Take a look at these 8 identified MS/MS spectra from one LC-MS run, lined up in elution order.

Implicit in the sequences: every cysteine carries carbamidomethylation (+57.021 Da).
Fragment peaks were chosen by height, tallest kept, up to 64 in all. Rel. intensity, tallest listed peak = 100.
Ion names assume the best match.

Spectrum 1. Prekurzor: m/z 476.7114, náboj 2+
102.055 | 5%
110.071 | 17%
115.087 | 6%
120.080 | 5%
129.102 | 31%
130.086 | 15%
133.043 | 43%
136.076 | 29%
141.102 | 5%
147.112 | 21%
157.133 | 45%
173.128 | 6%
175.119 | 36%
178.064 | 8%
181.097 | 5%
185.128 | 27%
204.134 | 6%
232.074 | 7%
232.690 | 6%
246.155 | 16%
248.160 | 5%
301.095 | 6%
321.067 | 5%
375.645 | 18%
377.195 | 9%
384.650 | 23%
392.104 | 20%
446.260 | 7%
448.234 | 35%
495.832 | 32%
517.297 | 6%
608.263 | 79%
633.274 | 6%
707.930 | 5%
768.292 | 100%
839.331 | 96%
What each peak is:
133.043: immonium C(cam)
157.133: a_2
175.119: y_1
185.128: b_2
232.074: internal AC
246.155: y_2
321.067: internal CC
377.195: y_3
384.650: y_6++
392.104: internal ACC
448.234: y_4
608.263: y_5
768.292: y_6
839.331: y_7
Top candidate: IACCAMAR [0.99]
Molecular formula: C36H65N13O11S3; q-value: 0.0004; Measured neutral mass: 951.408 Da

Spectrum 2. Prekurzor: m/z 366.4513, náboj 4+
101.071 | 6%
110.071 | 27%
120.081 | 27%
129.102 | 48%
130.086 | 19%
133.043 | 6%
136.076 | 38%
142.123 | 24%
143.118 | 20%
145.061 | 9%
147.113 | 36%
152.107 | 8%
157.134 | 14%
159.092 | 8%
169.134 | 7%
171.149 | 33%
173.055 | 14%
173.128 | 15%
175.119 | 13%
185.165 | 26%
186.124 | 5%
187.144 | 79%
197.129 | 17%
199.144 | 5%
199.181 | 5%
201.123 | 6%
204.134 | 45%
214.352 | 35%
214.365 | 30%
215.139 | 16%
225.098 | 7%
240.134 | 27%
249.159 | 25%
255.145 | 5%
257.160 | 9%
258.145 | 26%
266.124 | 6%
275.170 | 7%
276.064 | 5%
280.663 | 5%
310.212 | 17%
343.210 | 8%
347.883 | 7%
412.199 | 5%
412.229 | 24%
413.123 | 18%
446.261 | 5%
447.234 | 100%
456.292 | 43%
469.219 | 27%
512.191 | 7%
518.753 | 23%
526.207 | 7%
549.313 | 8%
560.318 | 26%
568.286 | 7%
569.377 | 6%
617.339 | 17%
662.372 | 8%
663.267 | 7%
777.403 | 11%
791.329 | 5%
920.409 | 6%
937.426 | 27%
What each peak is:
101.071: immonium Q
110.071: immonium H
129.102: y_1-H2O
130.086: y_1-NH3
133.043: immonium C(cam)
147.113: y_1
187.144: a_2
197.129: b_2-H2O
215.139: b_2
257.160: y_2-H2O
258.145: y_2-NH3
275.170: y_2
310.212: b_3-H2O
412.229: y_3
413.123: internal CDH
469.219: y_7++
512.191: internal VCDH
518.753: y_8++
526.207: internal CDHI
568.286: y_9++
662.372: y_5
777.403: y_6
920.409: y_7-NH3
937.426: y_7
Top candidate: ITIVVCDHIHQK [0.99]
Molecular formula: C64H107N19O18S; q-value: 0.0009; Measured neutral mass: 1461.776 Da

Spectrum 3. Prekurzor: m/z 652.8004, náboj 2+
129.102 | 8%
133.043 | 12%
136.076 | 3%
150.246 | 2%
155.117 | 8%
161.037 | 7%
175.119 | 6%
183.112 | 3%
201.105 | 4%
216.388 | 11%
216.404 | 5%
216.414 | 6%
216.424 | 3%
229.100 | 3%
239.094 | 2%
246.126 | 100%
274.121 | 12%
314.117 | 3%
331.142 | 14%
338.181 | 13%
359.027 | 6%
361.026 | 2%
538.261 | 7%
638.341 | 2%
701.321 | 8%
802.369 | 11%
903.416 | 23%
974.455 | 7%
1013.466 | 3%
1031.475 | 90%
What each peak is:
133.043: a_1
136.076: immonium Y
175.119: y_1
246.126: a_2
274.121: b_2
331.142: b_3
338.181: y_2
538.261: y_4
701.321: y_5
802.369: y_6
903.416: y_7
974.455: y_8
1013.466: y_9-H2O
1031.475: y_9
Top candidate: CIGATTYAEYR [0.99]
Molecular formula: C56H85N15O19S; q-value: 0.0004; Measured neutral mass: 1303.586 Da

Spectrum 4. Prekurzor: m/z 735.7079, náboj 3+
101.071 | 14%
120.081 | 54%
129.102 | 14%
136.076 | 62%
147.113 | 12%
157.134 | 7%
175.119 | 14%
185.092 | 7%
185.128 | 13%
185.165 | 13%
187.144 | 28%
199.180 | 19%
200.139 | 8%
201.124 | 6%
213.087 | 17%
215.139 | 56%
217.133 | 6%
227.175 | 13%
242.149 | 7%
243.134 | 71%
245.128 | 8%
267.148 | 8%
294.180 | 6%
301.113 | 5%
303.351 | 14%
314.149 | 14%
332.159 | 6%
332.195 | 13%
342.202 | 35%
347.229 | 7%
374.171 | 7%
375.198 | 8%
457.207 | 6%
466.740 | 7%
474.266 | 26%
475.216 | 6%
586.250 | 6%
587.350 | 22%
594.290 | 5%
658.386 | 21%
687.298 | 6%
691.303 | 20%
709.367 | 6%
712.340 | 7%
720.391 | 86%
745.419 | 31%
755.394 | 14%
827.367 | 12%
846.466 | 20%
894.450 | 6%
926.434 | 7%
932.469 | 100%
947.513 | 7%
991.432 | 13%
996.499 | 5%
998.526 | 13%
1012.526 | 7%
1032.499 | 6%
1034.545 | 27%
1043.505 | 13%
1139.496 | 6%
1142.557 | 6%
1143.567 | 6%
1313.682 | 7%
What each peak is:
101.071: immonium Q
120.081: immonium F
129.102: y_1-H2O
136.076: immonium Y
147.113: y_1
185.092: internal PD-CO
201.124: internal TV
213.087: internal PD
215.139: a_2
217.133: internal PF-CO
242.149: internal LQ
243.134: b_2
245.128: internal PF
301.113: internal GDQ
342.202: b_3
347.229: y_3
374.171: internal PFE
457.207: internal PDPF
466.740: y_8++
475.216: internal PFET
586.250: internal PDPFE
687.298: internal PDPFET
720.391: y_6
755.394: b_7
932.469: y_8
1032.499: b_9
1043.505: y_9-NH3
Top candidate: LEVIGDQYNLQPDPFETVK [0.90]
Molecular formula: C100H153N23O33; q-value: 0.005; Measured neutral mass: 2204.102 Da

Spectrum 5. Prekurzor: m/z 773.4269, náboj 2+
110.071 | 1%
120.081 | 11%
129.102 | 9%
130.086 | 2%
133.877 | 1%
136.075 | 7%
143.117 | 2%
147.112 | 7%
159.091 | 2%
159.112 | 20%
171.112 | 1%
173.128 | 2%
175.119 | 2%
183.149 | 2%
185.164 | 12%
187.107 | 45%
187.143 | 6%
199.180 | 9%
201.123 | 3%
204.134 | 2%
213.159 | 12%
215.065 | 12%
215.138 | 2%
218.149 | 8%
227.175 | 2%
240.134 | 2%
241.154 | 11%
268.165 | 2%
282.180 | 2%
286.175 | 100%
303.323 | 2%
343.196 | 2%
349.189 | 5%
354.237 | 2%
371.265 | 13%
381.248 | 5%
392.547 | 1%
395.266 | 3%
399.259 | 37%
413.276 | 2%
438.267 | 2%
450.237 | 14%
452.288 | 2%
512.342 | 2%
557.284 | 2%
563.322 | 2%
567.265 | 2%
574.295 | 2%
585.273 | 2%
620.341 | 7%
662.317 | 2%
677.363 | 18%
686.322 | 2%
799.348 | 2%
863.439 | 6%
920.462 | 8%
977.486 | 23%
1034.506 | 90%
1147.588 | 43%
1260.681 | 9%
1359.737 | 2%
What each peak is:
129.102: y_1-H2O
130.086: y_1-NH3
143.117: internal IG-CO
147.112: y_1
159.091: immonium W
159.112: a_2
171.112: internal IG
185.164: internal VI-CO
187.107: b_2
187.143: internal LT-CO
199.180: internal II-CO
201.123: y_2-NH3
213.159: internal VI
215.138: internal LT
218.149: y_2
227.175: internal II
268.165: b_3-H2O
286.175: b_3
349.189: y_3
371.265: a_4
381.248: b_4-H2O
399.259: b_4
450.237: y_4
512.342: b_5
563.322: y_5
574.295: y_12++
620.341: y_6
677.363: y_7
863.439: y_8
920.462: y_9
977.486: y_10
1034.506: y_11
1147.588: y_12
1260.681: y_13
1359.737: y_14
Top candidate: SVVIIGGGWGGLTMAK [0.99]
Molecular formula: C70H116N18O19S; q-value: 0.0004; Measured neutral mass: 1544.839 Da

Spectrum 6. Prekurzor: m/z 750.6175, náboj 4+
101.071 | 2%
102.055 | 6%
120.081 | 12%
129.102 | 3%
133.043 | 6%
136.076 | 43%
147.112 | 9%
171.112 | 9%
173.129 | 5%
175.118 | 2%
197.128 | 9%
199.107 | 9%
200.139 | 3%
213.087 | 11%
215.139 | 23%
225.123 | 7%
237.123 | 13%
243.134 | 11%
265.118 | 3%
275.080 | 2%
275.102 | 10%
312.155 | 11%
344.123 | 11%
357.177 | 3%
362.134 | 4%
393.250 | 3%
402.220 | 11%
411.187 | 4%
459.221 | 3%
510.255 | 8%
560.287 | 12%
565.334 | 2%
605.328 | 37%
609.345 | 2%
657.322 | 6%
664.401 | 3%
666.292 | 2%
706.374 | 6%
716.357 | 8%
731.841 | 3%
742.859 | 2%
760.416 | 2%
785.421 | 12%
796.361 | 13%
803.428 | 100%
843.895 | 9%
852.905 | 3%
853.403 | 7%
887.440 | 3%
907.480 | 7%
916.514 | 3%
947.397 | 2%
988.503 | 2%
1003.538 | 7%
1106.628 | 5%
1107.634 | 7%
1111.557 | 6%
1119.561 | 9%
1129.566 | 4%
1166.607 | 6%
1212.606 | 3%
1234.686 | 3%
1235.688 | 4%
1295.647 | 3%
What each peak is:
102.055: a_1
120.081: immonium F
129.102: y_1-H2O
133.043: immonium C(cam)
136.076: immonium Y
147.112: y_1
171.112: internal LG
197.128: y_3++
199.107: internal PT
213.087: internal PD
215.139: a_2
225.123: b_2-H2O
237.123: internal YT-CO
243.134: b_2
265.118: internal YT
275.080: internal CN
312.155: internal PDV
357.177: internal NIE
393.250: y_3
402.220: y_7++
411.187: internal PTPD
459.221: internal PDVF
510.255: internal PTPDV
605.328: y_5
657.322: internal PTPDVF
706.374: y_6
785.421: y_7-H2O
796.361: b_14++
803.428: y_7
843.895: b_15-H2O++
852.905: b_15++
916.514: y_8
1003.538: y_9
1111.557: b_10-H2O
1129.566: b_10
1166.607: y_10
1212.606: b_11-H2O
1295.647: y_11
Top candidate: ELGPTFIHAYTSCNIEYSIPTPDVFK [0.90]
Molecular formula: C138H203N31O42S; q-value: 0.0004; Measured neutral mass: 2998.441 Da

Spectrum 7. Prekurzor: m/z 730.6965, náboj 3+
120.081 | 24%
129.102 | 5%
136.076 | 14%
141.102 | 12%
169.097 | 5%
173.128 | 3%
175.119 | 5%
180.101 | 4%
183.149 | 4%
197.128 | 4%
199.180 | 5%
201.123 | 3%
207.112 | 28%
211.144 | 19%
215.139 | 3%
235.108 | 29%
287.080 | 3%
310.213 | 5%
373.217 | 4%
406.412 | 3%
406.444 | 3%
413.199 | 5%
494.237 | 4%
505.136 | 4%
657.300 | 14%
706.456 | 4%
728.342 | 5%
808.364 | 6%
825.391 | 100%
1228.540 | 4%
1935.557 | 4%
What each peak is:
120.081: immonium F
136.076: immonium Y
141.102: internal PA-CO
169.097: internal PA
173.128: internal VT-CO
175.119: y_1
183.149: internal IP-CO
197.128: internal VP
201.123: internal VT
207.112: a_2
211.144: internal IP
235.108: b_2
310.213: internal PLV
413.199: y_7++
494.237: y_4
657.300: y_5
728.342: y_6
808.364: y_7-NH3
825.391: y_7
1228.540: y_11
Top candidate: SFIPLVTGFGCSVPAYMSTR [0.90]
Molecular formula: C99H152N24O28S2; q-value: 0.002; Measured neutral mass: 2189.068 Da

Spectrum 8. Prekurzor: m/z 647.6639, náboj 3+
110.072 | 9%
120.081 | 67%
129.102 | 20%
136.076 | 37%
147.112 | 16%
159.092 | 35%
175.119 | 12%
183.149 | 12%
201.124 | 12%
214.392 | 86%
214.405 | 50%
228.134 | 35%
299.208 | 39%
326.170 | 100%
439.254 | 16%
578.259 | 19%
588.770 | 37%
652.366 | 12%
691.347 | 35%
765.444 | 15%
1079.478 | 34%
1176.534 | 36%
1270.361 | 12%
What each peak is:
129.102: y_1-H2O
147.112: y_1
159.092: immonium W
201.124: y_2-NH3
228.134: b_3
326.170: internal PLD
439.254: internal PLDI
578.259: y_5
588.770: y_10++
652.366: b_7
691.347: y_6
765.444: b_8
1079.478: y_9
1176.534: y_10
Top candidate: IGGVPLDIPSDWLDNMAK [0.90]
Molecular formula: C87H137N21O27S; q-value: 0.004; Measured neutral mass: 1939.970 Da

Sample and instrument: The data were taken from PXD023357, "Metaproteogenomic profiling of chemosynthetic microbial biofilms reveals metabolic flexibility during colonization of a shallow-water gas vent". Cleaved with trypsin.